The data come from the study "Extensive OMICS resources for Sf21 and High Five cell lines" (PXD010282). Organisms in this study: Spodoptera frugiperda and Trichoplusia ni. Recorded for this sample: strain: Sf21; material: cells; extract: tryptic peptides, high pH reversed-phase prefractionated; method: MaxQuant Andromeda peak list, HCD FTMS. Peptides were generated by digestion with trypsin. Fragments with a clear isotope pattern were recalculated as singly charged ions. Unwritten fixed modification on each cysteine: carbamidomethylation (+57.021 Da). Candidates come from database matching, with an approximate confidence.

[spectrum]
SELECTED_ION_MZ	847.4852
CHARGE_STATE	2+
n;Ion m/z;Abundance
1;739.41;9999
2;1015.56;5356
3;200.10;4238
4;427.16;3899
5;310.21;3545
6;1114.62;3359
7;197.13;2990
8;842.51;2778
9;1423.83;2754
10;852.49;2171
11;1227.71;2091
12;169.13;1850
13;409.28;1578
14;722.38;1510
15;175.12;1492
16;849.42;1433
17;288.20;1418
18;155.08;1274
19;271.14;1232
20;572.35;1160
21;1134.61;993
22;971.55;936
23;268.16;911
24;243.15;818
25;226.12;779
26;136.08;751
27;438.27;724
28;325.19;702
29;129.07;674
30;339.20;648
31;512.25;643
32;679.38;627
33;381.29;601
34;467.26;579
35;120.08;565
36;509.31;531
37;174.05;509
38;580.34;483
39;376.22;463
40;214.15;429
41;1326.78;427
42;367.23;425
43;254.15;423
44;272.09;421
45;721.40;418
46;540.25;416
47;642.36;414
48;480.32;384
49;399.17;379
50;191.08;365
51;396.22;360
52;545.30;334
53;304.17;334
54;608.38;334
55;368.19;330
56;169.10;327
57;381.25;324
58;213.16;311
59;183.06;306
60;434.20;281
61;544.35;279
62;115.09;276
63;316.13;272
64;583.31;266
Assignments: b2 129.07, imm Y 136.08, PG internal 155.08, AP internal 169.10, PV-CO internal 169.13, y1 175.12, PV internal 197.13, b3 200.10, VL internal 213.16, PGA internal 226.12, a4 243.15, APV internal 268.16, b4 271.14, y2 288.20, PVL internal 310.21, AAPV internal 339.20, b5 368.19, LVY internal 376.22, APVL internal 381.25, PVLV internal 409.28, b6 467.26, y5 545.30, PVLVY internal 572.35, b7 580.34, y6 642.36, y7-H2O 721.40, y7-NH3 722.38, y7 739.41, y8 852.49, y9 1015.56, y10 1114.62, y11 1227.71, y12 1326.78, y13 1423.83
Potential peptides:
1. GAAAPVLVYIPPGAELR | high, 99%
Modifications: none
Calculated monoisotopic mass: 1692.9563 Da
Mass error: -0.3 ppm
Intensity explained: 73%
Cleavages seen: 13 of 16